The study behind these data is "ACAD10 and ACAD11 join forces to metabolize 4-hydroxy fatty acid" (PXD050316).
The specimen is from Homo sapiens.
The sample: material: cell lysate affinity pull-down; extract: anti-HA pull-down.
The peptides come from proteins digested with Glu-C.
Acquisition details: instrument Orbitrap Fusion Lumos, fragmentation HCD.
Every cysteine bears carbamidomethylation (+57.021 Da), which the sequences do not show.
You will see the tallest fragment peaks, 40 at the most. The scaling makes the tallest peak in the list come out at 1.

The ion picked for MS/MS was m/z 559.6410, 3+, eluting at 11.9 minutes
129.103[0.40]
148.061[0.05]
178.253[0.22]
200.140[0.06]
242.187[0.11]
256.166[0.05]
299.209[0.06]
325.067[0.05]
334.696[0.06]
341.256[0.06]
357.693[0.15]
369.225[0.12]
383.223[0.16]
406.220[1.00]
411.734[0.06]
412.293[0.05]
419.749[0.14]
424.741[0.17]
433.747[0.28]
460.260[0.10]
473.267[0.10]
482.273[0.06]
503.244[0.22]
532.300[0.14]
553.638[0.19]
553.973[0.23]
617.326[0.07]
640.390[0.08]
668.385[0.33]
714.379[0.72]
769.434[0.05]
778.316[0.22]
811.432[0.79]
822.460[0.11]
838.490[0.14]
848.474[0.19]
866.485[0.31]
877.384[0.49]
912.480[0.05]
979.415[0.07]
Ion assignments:
| m/z | ion |
|---|---|
| 406.220 | y9²⁺ |
| 811.432 | y9 |
| 714.379 | y8 |
| 668.385 | b7 |
| 866.485 | b9 |
| 433.747 | b9²⁺ |
| 553.973 | precursor-H2O³⁺ iso1 |
| 553.638 | precursor-H2O³⁺ |
| 848.474 | b9-H2O |
| 424.741 | b9-H2O²⁺ |
| 383.223 | b8²⁺ |
| 357.693 | y8²⁺ |
| 838.490 | a9 |
| 473.267 | b10-H2O²⁺ |
| 640.390 | a7 |
| 617.326 | y7 |
| 482.273 | b10²⁺ |
| 334.696 | b7²⁺ |
| 912.480 | y10 |
Proposed sequence: SPRKGAAPTPPGKTGPSA [0.90]
Modifications: none | Formula: C72H121N23O23 | Intensity explained: 64% | From protein: Treacle protein (TCOF1, Q13428) | Measured neutral mass: 1675.901 Da | Cleavage: one end was not made by the enzyme | Order not fixed by the main ion series: S1-A7, G12-A18